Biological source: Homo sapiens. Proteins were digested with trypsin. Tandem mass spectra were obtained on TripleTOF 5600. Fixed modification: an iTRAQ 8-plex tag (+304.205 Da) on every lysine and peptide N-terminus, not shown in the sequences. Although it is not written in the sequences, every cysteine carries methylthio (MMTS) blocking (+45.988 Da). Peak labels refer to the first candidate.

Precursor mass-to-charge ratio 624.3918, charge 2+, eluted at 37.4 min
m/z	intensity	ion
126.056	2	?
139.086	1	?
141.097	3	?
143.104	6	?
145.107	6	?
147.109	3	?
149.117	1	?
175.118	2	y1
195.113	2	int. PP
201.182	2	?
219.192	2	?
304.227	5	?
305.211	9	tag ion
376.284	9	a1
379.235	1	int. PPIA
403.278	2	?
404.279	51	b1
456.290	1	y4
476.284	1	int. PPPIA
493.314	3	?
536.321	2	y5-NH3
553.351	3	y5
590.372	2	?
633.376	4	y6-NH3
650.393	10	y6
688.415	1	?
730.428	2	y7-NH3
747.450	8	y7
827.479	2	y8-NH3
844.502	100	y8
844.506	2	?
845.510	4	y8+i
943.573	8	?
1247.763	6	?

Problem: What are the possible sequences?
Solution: VPPPPPIAR - very high

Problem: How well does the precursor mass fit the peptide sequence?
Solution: theoretical_mz=624.3925; error=-1.1 ppm.

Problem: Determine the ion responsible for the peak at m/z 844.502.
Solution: The signal at m/z 844.502 is annotated y8: the last 8 residues (PPPPPIAR), charge 1+.

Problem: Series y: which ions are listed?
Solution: y1, y4, y5, y6, y7 and y8.

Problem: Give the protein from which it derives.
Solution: Heterogeneous nuclear ribonucleoproteins C1/C2 (HNRNPC, P07910), residues 143 to 151.